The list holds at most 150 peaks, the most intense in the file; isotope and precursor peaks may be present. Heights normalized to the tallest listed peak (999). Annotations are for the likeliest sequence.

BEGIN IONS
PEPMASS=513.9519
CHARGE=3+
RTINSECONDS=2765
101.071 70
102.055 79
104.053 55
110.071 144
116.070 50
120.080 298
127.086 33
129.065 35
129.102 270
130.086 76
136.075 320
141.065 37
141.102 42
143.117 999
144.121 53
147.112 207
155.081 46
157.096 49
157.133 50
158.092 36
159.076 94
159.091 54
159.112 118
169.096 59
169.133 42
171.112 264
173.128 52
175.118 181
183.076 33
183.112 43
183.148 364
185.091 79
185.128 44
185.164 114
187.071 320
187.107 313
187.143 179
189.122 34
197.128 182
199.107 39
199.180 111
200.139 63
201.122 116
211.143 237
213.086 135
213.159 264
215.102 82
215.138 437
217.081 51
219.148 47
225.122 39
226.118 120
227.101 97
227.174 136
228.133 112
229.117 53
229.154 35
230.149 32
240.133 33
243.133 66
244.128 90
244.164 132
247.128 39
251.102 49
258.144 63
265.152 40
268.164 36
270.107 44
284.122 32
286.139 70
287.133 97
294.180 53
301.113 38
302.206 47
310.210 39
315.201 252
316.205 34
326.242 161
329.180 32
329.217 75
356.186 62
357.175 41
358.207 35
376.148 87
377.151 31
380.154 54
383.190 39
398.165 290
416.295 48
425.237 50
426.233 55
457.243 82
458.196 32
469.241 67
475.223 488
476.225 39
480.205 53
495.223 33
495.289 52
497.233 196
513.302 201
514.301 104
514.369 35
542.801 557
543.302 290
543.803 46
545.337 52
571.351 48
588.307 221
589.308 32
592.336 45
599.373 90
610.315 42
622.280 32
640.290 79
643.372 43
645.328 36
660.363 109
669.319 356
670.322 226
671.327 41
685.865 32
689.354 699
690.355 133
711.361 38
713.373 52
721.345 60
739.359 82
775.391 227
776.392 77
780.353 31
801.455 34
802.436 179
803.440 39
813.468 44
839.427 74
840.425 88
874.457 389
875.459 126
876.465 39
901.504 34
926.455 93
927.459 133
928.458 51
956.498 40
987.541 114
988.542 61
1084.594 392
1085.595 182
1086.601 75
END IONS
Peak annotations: 143.117 -> a2, 542.801 -> y9^2+, 1084.594 -> y9, 874.457 -> y7, 543.302 -> y9^2+ isotope, 129.102 -> y1-18, 171.112 -> b2, 775.391 -> y6, 147.112 -> y1, 1085.595 -> y9 isotope, 875.459 -> y7 isotope, 987.541 -> y8, 228.133 -> b3, 660.363 -> y5, 457.243 -> y12^3+, 102.055 -> immonium E, 776.392 -> y6 isotope, 130.086 -> y1-17, 1086.601 -> y9 2nd isotope, 286.139 -> internal GEV, 200.139 -> a3, 988.542 -> y8 isotope, 144.121 -> a2 isotope, 545.337 -> y4, 425.237 -> internal PIVD, 416.295 -> y3, 543.803 -> y9^2+ 2nd isotope, 592.336 -> y10^2+, 357.175 -> b4, 876.465 -> y7 2nd isotope, 310.210 -> internal VPI, 383.190 -> internal GEVP, 329.180 -> a4
Candidate peptides:
1. GLGEVPIVDDELRK, 0.99
Mods: none; Elemental formula: C67H114N18O23; Precursor error: +2.2 ppm; Intensity explained: 31%; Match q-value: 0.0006

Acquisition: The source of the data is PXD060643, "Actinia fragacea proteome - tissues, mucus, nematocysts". organism=Actinia fragacea. Experimental condition: extract: SDT buffer protein extract, trypsin digest. Digestion: trypsin. Instrument of acquisition: Q Exactive HF.